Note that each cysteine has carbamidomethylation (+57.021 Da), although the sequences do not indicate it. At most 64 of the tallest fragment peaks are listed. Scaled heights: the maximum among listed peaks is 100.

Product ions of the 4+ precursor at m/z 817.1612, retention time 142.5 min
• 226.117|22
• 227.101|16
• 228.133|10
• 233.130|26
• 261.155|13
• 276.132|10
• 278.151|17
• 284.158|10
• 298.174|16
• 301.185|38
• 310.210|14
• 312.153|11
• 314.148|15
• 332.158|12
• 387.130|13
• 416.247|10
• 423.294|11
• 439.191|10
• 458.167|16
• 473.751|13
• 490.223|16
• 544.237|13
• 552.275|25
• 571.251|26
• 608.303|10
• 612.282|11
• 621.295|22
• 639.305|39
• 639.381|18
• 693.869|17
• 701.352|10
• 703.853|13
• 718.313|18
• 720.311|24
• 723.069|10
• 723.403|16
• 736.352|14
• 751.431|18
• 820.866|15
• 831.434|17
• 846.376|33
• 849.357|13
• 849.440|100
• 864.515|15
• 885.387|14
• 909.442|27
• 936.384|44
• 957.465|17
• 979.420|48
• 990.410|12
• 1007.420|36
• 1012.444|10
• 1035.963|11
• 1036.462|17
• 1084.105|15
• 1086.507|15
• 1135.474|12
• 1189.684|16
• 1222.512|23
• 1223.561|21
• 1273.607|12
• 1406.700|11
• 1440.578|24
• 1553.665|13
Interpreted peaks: {"y2": 261.155, "internal SPV": 284.158, "internal LSP": 298.174, "internal PVL": 310.210, "internal PVLL": 423.294, "b4": 439.191, "b9++": 473.751, "y4": 490.223, "b5": 552.275, "b6-H2O": 621.295, "b6": 639.305, "y6": 720.311, "b7": 736.352, "b8-H2O": 831.434, "y7": 849.357, "b8": 849.440, "y8": 936.384, "y9": 1007.420, "y10": 1135.474, "y11": 1222.512, "y13": 1440.578, "y14": 1553.665}
Best hit: ETAHLSPIPLSGSPVLLISMSQASETENDNK (confidence 99%)
PTMs: none | Calculated mass: 3264.6184 Da | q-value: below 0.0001 | Protein: protein-arginine deiminase (PADI1, A0A671YIK1) | Protein positions: 79-109 | Species: Sparus aurata | Stretches of unproven order: E1-H4, L10-L17, S19-M20, T26-E27, N28-D29, N30-K31

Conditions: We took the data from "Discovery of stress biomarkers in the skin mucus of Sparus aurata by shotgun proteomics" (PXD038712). The analysed material came from Sparus aurata. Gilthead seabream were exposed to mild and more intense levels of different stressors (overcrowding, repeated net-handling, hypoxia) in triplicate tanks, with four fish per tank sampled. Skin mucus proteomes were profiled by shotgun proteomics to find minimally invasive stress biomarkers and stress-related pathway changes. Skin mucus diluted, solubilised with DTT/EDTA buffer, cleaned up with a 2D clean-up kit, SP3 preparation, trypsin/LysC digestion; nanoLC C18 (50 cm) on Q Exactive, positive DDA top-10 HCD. Experimental condition: material: skin mucus; treatment: hypoxia. Digested with trypsin. The experiment used Q Exactive as its mass spectrometer.